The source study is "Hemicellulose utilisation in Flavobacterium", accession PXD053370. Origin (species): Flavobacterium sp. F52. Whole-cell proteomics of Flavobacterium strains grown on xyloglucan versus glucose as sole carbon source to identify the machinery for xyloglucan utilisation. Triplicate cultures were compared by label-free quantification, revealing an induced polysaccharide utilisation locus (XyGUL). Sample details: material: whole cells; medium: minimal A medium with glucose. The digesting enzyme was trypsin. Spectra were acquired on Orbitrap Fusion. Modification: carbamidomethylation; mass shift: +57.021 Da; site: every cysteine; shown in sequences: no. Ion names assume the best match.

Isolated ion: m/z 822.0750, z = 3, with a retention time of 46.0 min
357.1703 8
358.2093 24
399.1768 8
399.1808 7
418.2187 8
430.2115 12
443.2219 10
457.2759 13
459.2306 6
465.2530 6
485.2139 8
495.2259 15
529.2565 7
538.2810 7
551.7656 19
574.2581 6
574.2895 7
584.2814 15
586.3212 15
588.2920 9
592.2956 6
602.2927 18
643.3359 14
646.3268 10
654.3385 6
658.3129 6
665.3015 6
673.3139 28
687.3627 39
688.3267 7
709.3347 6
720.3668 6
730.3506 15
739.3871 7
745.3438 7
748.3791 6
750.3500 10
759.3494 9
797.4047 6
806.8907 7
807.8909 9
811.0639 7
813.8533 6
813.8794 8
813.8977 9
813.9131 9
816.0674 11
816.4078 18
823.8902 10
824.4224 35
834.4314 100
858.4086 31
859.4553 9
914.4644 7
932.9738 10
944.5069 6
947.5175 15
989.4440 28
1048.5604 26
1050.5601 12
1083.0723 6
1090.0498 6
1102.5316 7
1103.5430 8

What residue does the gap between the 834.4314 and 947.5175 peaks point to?
gap=113.0861; residue=leucine or isoleucine (L/I); residue mass=113.0841

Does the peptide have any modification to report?
Nope.

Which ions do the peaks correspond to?
y4 at 358.2093, int QSVQ at 443.2219, y5 at 457.2759, y9-H2O²⁺ at 465.2530, b4-H2O at 485.2139, b5-H2O at 584.2814, y6 at 586.3212, b5 at 602.2927, y13²⁺ at 646.3268, y7 at 687.3627, b6 at 730.3506, p-H2O³⁺ at 816.0674, p-NH3³⁺ at 816.4078, y8 at 834.4314, b7 at 858.4086, y9 at 947.5175, b8 at 989.4440, y10 at 1048.5604, b9 at 1102.5316, b9 iso1 at 1103.5430

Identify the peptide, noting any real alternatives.
WTQSVQQMIADGATLFTEVGPGK
Match probability: 0.99

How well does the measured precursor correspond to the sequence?
The error is -2.9 ppm, given a calculated m/z of 822.0774.

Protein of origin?
Malonyl CoA-acyl carrier protein transacylase (SAMN02927916_0158, A0ABY0M543, Flavobacterium anhuiense), residues 250 to 272 (shared; other genes: 2).